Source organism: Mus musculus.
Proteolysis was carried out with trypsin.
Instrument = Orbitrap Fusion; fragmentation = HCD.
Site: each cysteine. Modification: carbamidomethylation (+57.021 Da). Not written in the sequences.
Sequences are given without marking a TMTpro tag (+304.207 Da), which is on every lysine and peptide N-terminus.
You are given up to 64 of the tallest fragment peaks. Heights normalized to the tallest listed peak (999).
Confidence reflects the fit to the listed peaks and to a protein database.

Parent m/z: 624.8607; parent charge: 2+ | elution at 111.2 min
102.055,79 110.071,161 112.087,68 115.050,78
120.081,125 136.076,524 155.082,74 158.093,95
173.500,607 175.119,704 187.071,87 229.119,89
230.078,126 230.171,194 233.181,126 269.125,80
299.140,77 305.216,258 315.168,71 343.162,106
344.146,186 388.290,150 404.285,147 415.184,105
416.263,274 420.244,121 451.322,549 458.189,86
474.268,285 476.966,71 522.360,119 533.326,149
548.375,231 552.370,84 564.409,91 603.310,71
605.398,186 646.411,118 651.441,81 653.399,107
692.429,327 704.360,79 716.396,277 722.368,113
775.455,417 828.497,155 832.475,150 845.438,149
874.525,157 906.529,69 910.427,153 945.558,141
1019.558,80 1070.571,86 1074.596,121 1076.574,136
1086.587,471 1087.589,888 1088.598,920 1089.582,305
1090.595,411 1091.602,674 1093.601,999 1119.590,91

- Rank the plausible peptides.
  * VELEVAER | high

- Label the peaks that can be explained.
  175.119 → y1
474.268 → y4
603.310 → y5
716.396 → y6
845.438 → y7
404.285 → b1
533.326 → b2
646.411 → b3
775.455 → b4
874.525 → b5
945.558 → b6
1074.596 → b7
158.093 → y1-NH3
102.055 → imm(E)
112.087 → imm(R-NH3)
305.216 → intact tag

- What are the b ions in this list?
  b1, b2, b3, b4, b5, b6 and b7.

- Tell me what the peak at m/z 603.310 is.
  The ion y5 accounts for m/z 603.310: the last 5 residues (EVAER), charge 1+.

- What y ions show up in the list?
  y1, y4, y5, y6 and y7.

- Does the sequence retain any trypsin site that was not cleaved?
  Zero missed sites.